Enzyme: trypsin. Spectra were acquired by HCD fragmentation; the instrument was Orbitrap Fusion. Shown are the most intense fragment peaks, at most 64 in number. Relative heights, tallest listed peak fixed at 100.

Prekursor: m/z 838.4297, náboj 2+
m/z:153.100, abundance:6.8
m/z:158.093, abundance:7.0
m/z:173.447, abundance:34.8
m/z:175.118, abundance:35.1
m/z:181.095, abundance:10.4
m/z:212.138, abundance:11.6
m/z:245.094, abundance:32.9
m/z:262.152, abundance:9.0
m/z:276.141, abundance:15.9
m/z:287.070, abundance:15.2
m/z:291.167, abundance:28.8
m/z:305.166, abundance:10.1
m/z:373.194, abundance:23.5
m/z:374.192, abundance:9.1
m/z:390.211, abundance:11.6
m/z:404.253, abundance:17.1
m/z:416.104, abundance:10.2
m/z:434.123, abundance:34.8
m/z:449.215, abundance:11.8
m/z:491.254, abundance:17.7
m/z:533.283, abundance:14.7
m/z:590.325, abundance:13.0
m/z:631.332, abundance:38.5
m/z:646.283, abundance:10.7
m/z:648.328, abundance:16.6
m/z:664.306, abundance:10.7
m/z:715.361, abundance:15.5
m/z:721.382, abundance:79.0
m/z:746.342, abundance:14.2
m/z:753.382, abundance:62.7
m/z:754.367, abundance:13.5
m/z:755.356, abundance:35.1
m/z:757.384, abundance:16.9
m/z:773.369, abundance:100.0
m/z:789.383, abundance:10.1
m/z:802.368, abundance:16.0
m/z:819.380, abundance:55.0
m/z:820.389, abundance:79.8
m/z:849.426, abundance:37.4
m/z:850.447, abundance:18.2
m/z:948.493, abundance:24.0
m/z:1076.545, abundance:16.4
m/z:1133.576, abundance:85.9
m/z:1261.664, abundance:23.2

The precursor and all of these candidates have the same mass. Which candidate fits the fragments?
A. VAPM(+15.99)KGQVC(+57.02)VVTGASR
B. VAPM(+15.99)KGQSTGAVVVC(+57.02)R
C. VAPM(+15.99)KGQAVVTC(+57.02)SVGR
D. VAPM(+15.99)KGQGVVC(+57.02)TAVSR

Answer: A
Matched b and y ions by option: 12 for A, 8 for B, 7 for C and 8 for D.

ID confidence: 85%
Identified fragments:
ion	m/z
b2-H2O	153.100
y1-NH3	158.093
y1	175.118
y2	262.152
y4	390.211
y5	491.254
y6	590.325
y12 2+	631.332
y14-CH4SO 2+	721.382
y14 2+	753.382
y8	849.426
y9	948.493
y10	1076.545
y11	1133.576
y12	1261.664